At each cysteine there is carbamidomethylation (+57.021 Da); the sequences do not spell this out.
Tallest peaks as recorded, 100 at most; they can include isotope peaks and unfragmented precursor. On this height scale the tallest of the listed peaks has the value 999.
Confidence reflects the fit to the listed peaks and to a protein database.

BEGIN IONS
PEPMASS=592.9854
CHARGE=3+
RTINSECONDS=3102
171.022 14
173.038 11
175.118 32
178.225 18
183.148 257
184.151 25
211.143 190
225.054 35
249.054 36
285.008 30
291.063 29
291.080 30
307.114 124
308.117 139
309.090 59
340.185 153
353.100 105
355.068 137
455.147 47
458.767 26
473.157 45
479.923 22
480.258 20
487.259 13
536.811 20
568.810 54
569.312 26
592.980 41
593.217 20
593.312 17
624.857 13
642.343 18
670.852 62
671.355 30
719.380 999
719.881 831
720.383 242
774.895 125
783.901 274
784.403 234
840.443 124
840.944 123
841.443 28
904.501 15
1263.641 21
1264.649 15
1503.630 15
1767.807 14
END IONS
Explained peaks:
175.118 → y1
183.148 → a2
184.151 → a2 isotope
211.143 → b2
340.185 → b3
458.767 → y8++
479.923 → y13+++
480.258 → y13+++ isotope
568.810 → y10++
569.312 → y10++ isotope
592.980 → prec+++
593.312 → prec+++ isotope
642.343 → y11++
670.852 → y12++
671.355 → y12++ isotope
719.380 → y13++
719.881 → y13++ isotope
720.383 → y13++ 2nd isotope
774.895 → y14-H2O++
783.901 → y14++
784.403 → y14++ isotope
840.443 → y15++
840.944 → y15++ isotope
841.443 → y15++ 2nd isotope
Best candidate: PLEPGFGYTLGNSLRR
Conf.: confident
Modified residues: none
Explained intensity: 80%
Backbone bonds with an ion: 8 of 15
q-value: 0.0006
Protein match: DNA-directed RNA polymerase subunit alpha (rpoA, A0QSL8)
Residues: 25-40
Organism: Mycolicibacterium smegmatis
Observed mass: 1775.934 Da
Termini: one end was not made by the enzyme
Order not shown by the fragments: G7-Y8, T9-R15

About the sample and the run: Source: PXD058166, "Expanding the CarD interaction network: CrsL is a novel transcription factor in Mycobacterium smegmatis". This one is from Mycolicibacterium smegmatis. Proteins were digested with trypsin. Note that the data were acquired on Orbitrap Fusion Lumos with HCD fragmentation.